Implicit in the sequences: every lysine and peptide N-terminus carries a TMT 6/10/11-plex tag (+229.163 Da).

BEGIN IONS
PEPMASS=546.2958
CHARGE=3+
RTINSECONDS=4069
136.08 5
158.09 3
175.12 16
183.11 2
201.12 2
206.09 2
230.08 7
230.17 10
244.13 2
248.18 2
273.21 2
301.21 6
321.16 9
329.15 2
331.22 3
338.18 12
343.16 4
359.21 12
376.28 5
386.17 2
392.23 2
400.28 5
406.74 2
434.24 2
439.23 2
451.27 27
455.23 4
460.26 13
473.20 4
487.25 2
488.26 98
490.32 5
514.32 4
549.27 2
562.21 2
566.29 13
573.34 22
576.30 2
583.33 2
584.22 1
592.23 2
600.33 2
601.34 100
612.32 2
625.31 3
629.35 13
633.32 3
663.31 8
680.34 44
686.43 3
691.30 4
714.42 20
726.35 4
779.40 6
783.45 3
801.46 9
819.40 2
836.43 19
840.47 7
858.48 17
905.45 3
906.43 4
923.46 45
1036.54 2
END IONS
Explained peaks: y1 +R = 175.12, y2 +Y = 338.18, y3 +I = 451.27, y4 +D = 566.29, y5 +N = 680.34, y6 +V = 779.40, y7 +G = 836.43, y8 +S = 923.46, y9 +I = 1036.54, b1 +E = 359.21, b2 +E = 488.26, b3 +I = 601.34, b4 +I = 714.42, b5 +S = 801.46, b6 +G = 858.48, y1-NH3 = 158.09, y2-NH3 = 321.16, y3-NH3 = 434.24, y4-NH3 = 549.27, y5-NH3 = 663.31, y7-NH3 = 819.40, y8-H2O = 905.45, y8-NH3 = 906.43, b3-H2O = 583.33, b5-H2O = 783.45, b6-H2O = 840.47, a1 = 331.22, a2 = 460.26, a3 = 573.34, a4 = 686.43, int(IS-H2O) = 183.11, int(IS) = 201.12, int(ND) = 230.08, int(SGV) = 244.13, int(VND) = 329.15, int(NDI) = 343.16, int(GVND) = 386.17, immonium Y = 136.08, whole tag = 230.17
Leading candidate: EEIISGVNDIYR [high, 99%]
PTMs: only the fixed ones; Formula: C69[13C]4H118N17[15N]O24; Error: -0.9 ppm; Bond coverage: 11 of 11; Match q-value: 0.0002

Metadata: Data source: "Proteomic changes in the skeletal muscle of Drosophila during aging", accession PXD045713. The material is from Drosophila melanogaster. Experimental condition: run type: fraction series; strain: w1118; material: thorax (skeletal muscle), male; mixed conditions: age 1 week and 8 weeks; fraction: 11. Protein cleavage by trypsin. Fragment spectra were generated by HCD and measured on Orbitrap Fusion.